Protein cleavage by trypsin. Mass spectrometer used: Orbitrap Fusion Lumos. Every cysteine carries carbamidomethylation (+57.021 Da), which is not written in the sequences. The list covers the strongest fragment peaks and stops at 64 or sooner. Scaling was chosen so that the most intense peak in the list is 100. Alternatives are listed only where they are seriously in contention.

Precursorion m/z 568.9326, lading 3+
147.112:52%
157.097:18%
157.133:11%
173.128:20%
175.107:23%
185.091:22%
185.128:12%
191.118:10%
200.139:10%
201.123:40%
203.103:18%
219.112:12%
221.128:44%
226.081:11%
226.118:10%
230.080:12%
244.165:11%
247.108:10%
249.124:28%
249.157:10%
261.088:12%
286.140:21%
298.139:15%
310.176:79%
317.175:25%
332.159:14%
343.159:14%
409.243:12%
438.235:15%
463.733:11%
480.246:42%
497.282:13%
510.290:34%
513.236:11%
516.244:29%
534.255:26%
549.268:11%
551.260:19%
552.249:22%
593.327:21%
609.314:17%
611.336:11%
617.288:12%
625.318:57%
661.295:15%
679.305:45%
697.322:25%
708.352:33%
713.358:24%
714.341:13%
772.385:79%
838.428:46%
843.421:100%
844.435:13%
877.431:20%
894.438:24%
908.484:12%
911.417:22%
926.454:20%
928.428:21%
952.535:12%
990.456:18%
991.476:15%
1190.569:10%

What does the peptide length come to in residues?
Length: 14 residues.

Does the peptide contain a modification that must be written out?
Yes; oxidation on M7.

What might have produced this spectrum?
TTTFTYM(+15.99)AFDTVYK
Assignment confidence: confident, 99%

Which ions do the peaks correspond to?
- y1, 147.112
- a2, 175.107
- b2-H2O, 185.091
- b2, 203.103
- b3-H2O, 286.140
- y2, 310.176
- y3, 409.243
- y4, 510.290
- internal TFTY, 513.236
- b5-H2O, 534.255
- y5, 625.318
- b6-H2O, 697.322
- y6, 772.385
- y7, 843.421
- y8-CH4SO, 926.454
- y8, 990.456
- y10-CH4SO, 1190.569